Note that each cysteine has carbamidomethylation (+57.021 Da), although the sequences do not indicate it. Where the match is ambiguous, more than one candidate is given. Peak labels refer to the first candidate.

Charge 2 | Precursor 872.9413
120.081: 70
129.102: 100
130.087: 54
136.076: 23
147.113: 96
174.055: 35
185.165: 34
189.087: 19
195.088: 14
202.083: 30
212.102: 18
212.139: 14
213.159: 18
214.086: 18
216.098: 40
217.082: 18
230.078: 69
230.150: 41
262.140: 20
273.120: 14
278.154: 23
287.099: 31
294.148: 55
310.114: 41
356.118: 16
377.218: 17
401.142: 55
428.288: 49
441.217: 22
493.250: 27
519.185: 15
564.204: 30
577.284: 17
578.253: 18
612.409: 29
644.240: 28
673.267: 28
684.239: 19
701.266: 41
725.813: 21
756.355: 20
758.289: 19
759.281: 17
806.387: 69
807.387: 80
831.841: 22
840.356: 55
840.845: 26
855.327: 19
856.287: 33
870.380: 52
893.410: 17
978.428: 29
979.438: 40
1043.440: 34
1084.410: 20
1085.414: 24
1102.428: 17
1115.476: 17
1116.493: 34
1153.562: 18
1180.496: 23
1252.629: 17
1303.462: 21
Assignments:
y1 147.11
y2 278.15
y4 493.25
b5 756.36
b6 893.41
b8 1153.56
b8 2+ 577.28
b9 1252.63
y1-H2O 129.10
y1-NH3 130.09
immonium F 120.08
Rank 1: FREWHHFLVTNMK (prob. 0.99)
Modified residues: none
Calculated mass: 1743.8668 Da
Error: +0.7 ppm
Bonds covered: 6 of 12
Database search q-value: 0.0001
Precursor neutral mass: 1743.868 Da

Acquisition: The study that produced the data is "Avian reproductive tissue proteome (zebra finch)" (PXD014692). The biological material was derived from Taeniopygia guttata. Gonads dounced in RIPA buffer, 150 µg protein run on NuPAGE gel, 4 molecular-weight fractions per sample, in-gel trypsin digestion, StageTip desalting; EASY-nLC 1200 C18 215-min gradient, Q Exactive HF Top20 DDA, MaxQuant LFQ. Peptides were produced with trypsin as the protease. Which fragmentation method? HCD.